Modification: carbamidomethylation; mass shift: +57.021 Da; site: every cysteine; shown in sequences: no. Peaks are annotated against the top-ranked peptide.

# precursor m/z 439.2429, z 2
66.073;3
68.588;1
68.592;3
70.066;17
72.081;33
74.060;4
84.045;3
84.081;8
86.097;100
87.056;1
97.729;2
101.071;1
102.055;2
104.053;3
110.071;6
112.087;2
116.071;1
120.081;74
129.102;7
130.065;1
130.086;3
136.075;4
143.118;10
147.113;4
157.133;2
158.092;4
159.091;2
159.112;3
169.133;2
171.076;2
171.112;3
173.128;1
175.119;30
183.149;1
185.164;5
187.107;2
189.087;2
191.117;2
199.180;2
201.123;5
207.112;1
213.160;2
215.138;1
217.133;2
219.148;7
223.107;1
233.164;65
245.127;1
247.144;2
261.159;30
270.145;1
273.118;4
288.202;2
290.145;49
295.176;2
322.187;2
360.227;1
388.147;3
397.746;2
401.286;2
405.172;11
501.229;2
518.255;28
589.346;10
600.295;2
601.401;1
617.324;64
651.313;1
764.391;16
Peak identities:
mz,ion
175.12,y1 +R
290.15,y2 +D
405.17,y3 +D
518.26,y4 +L
617.32,y5 +V
764.39,y6 +F
261.16,b2 +LF
360.23,b3 +V
158.09,y1-17
273.12,y2-17
388.15,y3-17
501.23,y4-17
600.30,y5-17
233.16,a2
185.16,int. VL-28
213.16,int. VL
219.15,int. FV-28
247.14,int. FV
72.08,imm V
86.10,imm L/I
112.09,imm R-17
120.08,imm F
Peptide: LFVLDDR
Assignment confidence: 0.99
Other candidates: none close
Formula: C40H64N10O12
Precursor error: +0.8 ppm
Intensity explained: 79%
Protein match: Alpha-tubulin N-acetyltransferase 1 (Atat1, Q8K341)
Residues: 104-110
Neutral mass: 876.471 Da
Order taken from the database: none

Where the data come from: The sample was taken from Mus musculus. The peptides result from digestion with trypsin. Instrument: Q Exactive Plus, HCD.